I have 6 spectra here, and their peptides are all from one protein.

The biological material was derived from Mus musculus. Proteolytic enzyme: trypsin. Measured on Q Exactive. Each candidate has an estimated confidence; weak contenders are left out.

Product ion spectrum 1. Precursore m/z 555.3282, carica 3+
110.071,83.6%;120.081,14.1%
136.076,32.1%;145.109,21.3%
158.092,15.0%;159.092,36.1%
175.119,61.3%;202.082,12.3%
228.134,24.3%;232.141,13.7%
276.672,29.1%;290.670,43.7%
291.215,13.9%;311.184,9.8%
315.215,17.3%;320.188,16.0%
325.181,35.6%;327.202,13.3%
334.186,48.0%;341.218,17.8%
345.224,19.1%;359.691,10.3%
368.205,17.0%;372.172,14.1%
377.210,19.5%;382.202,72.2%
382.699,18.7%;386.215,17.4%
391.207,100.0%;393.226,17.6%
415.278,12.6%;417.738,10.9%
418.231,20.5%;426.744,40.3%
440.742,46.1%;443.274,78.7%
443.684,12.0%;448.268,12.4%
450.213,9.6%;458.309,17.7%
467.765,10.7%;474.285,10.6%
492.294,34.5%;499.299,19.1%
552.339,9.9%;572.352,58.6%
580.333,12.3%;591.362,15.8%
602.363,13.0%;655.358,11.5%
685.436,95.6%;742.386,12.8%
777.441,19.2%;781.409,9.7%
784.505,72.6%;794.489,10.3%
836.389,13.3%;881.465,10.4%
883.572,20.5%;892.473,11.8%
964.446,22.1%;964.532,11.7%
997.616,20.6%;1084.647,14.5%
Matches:
  [iTRAQ4plex]-AVQHSNVVINLIGR - 99%
Fragment ions: 110.071 is immonium H, 145.109 is tag ion, 158.092 is y1-NH3, 175.119 is y1, 202.082 is int SN, 228.134 is int VQ, 232.141 is y2, 290.670 is b4++, 315.215 is b2, 325.181 is b5-H2O++, 327.202 is int VIN, 334.186 is b5++, 341.218 is int INL, 345.224 is y3, 382.202 is b6-H2O++, 391.207 is b6++, 415.278 is a3, 440.742 is b7++, 443.274 is b3, 458.309 is y4, 552.339 is a4, 572.352 is y5, 580.333 is b4, 685.436 is y6, 781.409 is b6, 784.505 is y7, 883.572 is y8, 997.616 is y9, 1084.647 is y10

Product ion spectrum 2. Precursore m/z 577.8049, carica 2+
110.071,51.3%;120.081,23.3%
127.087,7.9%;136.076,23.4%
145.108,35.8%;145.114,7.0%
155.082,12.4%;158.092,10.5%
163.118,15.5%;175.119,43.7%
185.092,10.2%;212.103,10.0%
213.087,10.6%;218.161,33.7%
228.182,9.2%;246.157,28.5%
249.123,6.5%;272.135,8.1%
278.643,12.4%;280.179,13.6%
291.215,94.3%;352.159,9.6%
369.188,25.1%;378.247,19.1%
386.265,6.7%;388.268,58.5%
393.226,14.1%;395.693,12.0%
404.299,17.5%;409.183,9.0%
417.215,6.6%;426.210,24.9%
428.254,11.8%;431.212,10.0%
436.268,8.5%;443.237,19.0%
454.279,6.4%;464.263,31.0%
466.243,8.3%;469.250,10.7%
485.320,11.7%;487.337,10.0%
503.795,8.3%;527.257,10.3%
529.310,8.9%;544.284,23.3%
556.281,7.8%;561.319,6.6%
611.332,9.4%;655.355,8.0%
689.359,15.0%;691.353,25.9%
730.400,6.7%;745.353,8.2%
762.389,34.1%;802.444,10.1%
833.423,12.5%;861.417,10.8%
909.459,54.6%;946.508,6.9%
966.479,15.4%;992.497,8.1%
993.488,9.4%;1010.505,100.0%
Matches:
  [iTRAQ4plex]-TFAFTGPNR - 99%
Fragment ions: 120.081 is immonium F, 145.108 is tag ion, 158.092 is y1-NH3, 175.119 is y1, 218.161 is a1, 246.157 is b1, 272.135 is y2-NH3, 369.188 is y3-NH3, 393.226 is b2, 426.210 is y4-NH3, 436.268 is a3, 443.237 is y4, 464.263 is b3, 527.257 is y5-NH3, 544.284 is y5, 611.332 is b4, 691.353 is y6, 762.389 is y7, 909.459 is y8

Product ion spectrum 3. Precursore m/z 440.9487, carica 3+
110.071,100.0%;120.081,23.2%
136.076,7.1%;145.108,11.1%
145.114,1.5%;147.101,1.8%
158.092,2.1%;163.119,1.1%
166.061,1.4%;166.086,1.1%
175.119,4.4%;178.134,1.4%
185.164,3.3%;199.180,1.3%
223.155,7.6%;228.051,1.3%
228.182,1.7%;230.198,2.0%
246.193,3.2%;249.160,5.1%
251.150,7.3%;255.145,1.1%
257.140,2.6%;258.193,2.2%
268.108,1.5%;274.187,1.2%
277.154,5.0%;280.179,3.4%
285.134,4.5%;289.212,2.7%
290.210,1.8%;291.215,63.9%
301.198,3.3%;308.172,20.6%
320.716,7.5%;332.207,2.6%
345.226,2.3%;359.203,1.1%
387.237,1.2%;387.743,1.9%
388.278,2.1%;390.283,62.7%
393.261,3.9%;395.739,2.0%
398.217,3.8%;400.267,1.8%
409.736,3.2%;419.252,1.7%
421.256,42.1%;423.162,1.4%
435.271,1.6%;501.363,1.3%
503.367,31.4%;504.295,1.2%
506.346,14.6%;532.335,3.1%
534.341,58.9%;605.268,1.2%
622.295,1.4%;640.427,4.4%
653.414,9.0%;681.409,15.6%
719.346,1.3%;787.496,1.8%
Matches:
  [iTRAQ4plex]-YLLFHLVK[iTRAQ4plex] - 99%
Fragment ions: 110.071 is immonium H, 120.081 is immonium F, 136.076 is immonium Y, 145.108 is tag ion, 223.155 is int HL-CO, 251.150 is int HL, 257.140 is int FH-CO, 274.187 is y1-NH3, 280.179 is a1, 285.134 is int FH, 291.215 is y1, 308.172 is b1, 320.716 is y4++, 390.283 is y2, 393.261 is a2, 398.217 is int LFH, 409.736 is b5++, 421.256 is b2, 435.271 is p-NH3+++, 503.367 is y3, 506.346 is a3, 534.341 is b3, 640.427 is y4, 653.414 is a4, 681.409 is b4, 787.496 is y5

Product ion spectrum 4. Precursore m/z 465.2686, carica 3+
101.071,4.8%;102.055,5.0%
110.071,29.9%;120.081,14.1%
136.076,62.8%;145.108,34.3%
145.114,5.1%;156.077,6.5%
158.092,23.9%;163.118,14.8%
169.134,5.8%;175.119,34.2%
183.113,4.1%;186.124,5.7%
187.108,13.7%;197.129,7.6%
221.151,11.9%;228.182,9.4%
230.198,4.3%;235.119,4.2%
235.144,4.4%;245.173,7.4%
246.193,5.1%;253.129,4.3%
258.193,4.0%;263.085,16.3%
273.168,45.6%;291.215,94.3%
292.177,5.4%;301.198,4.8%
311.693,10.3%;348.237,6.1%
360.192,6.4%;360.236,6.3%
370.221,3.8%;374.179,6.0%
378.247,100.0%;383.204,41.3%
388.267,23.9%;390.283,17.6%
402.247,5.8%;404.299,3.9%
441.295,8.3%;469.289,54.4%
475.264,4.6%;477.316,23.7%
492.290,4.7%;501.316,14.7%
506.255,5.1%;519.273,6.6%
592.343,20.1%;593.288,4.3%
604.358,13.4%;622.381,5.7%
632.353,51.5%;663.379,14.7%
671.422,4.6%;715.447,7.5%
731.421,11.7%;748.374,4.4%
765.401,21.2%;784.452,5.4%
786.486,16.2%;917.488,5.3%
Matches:
  [iTRAQ4plex]-QPVYVADVSK[iTRAQ4plex] - 99%
Fragment ions: 101.071 is immonium Q, 136.076 is immonium Y, 145.108 is tag ion, 169.134 is int PV-CO, 187.108 is int VS, 197.129 is int PV, 245.173 is a1, 273.168 is b1, 291.215 is y1, 360.192 is int PVY, 360.236 is y2-H2O, 370.221 is b2, 378.247 is y2, 441.295 is a3, 469.289 is b3, 477.316 is y3, 592.343 is y4, 604.358 is a4, 632.353 is b4, 663.379 is y5, 731.421 is b5, 784.452 is b6-H2O, 917.488 is b7

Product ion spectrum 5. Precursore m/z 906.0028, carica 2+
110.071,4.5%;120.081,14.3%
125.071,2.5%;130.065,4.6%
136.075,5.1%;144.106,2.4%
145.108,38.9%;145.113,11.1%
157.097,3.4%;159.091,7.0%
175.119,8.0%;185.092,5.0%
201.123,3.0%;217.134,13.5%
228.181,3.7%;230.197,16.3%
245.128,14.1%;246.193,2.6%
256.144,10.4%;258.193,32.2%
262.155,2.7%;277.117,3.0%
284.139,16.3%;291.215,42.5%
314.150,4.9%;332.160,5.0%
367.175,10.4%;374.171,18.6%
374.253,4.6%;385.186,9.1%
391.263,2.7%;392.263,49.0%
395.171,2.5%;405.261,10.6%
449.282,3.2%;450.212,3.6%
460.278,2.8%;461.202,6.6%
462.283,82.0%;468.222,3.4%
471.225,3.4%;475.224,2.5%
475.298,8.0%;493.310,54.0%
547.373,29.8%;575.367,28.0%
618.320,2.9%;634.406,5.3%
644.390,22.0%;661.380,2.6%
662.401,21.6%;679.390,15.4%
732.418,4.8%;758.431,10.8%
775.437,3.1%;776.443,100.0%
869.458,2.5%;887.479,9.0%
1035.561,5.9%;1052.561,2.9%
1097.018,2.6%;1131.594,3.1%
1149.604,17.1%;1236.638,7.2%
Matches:
  [iTRAQ4plex]-LFGLSPFEPWTTK[iTRAQ4plex] - 99%
Fragment ions: 120.081 is immonium F, 145.108 is tag ion, 157.097 is int SP-CO, 159.091 is immonium W, 185.092 is int SP, 201.123 is int LS, 217.134 is int PF-CO, 230.197 is a1, 245.128 is int PF, 256.144 is int PW-CO, 258.193 is b1, 277.117 is int FE, 284.139 is int PW, 291.215 is y1, 314.150 is int SPF-H2O, 332.160 is int SPF, 367.175 is int PWT-H2O, 374.171 is int PFE, 374.253 is y2-H2O, 385.186 is int PWT, 392.263 is y2, 405.261 is b2, 461.202 is int SPFE, 462.283 is b3, 471.225 is int PFEP, 475.298 is y3-H2O, 493.310 is y3, 547.373 is a4, 575.367 is b4, 634.406 is a5, 644.390 is b5-H2O, 661.380 is y4-H2O, 662.401 is b5, 679.390 is y4, 758.431 is y5-H2O, 776.443 is y5, 887.479 is y6-H2O, 1035.561 is b8, 1052.561 is y7, 1131.594 is y8-H2O, 1149.604 is y8, 1236.638 is y9

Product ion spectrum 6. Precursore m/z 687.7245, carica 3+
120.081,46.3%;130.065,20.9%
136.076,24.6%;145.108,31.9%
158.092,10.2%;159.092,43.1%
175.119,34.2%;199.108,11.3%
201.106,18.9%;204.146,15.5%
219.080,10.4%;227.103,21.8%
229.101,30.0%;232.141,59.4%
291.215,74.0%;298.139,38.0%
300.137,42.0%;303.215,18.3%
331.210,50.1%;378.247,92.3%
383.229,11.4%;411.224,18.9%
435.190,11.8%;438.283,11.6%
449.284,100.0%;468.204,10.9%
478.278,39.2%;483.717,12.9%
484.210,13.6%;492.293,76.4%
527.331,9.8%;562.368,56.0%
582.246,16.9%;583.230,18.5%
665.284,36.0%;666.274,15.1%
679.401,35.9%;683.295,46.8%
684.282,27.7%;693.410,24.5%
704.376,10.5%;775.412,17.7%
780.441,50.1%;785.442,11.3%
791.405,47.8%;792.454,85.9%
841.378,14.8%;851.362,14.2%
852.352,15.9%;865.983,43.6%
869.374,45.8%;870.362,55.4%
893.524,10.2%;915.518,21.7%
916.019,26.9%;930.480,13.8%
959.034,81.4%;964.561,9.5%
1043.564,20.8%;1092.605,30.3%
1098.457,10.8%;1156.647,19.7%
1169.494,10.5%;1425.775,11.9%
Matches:
  [iTRAQ4plex]-SVFPEAIIIRPSDIFGR - 99%
Fragment ions: 120.081 is immonium F, 145.108 is tag ion, 158.092 is y1-NH3, 175.119 is y1, 204.146 is a1, 232.141 is b1, 298.139 is int PEA, 303.215 is a2, 331.210 is b2, 411.224 is int PEAI, 478.278 is b3, 492.293 is y4, 679.401 is y12++, 704.376 is b5, 775.412 is b6, 785.442 is b13++, 791.405 is y7, 792.454 is y14++, 865.983 is y15++, 915.518 is b15++, 916.019 is b15++ 13C, 930.480 is y8-NH3, 1043.564 is y9-NH3, 1156.647 is y10-NH3

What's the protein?
NADH dehydrogenase [ubiquinone] 1 alpha subcomplex subunit 9, mitochondrial (Ndufa9, Q9DC69).

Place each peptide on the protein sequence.
AVQHSNVVINLIGR (119-132), SVFPEAIIIRPSDIFGR (193-209), QPVYVADVSK (238-247), TFAFTGPNR (262-270), YLLFHLVK (271-278), LFGLSPFEPWTTK (304-316).

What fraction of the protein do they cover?
71 out of 377 residues (19%).